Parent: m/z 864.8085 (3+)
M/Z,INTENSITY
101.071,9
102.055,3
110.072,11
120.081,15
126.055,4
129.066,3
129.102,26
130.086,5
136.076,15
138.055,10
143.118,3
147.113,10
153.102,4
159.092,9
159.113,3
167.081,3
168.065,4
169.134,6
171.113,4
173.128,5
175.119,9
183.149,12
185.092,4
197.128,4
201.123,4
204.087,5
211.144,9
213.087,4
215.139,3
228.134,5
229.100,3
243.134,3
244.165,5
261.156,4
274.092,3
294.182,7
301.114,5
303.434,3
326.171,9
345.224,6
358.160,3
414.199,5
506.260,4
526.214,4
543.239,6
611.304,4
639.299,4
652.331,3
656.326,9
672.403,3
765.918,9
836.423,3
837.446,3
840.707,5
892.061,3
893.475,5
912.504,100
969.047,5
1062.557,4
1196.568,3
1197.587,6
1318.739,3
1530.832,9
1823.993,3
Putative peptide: IEDANLIPPVPDKKFQDLVDAVR - probable
PTMs: none; Precursor error: +3.0 ppm; Intensity explained: 57%; Cleavages seen: 10 of 22; Order taken from the database: I1-E2, A4-N5, P8-D12, F15-D17, L18-D20, A21-V22
Interpreted peaks:
ion	m/z
y1	175.119
y3	345.224
y6	672.403
y9	1062.557
y11	1318.739
y16	1823.993
y16++	912.504
y17++	969.047
b2	243.134
b3	358.160
b5	543.239
b6	656.326
b5-NH3	526.214
b6-NH3	639.299
a2	215.139
int(AV-CO)	143.118
int(PV-CO)	169.134
int(AV)	171.113
int(IP-CO)	183.149
int(PD-CO)	185.092
int(PV)	197.128
int(IP)	211.144
int(PD)	213.087
int(NL)	228.134
int(PPV)	294.182
int(DAN)	301.114
int(DANL)	414.199
int(PPVPD)	506.260
imm. Q	101.071
imm. E	102.055
imm. F	120.081

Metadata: Protease for the digest: trypsin. Acquisition was done on Q Exactive HF-X.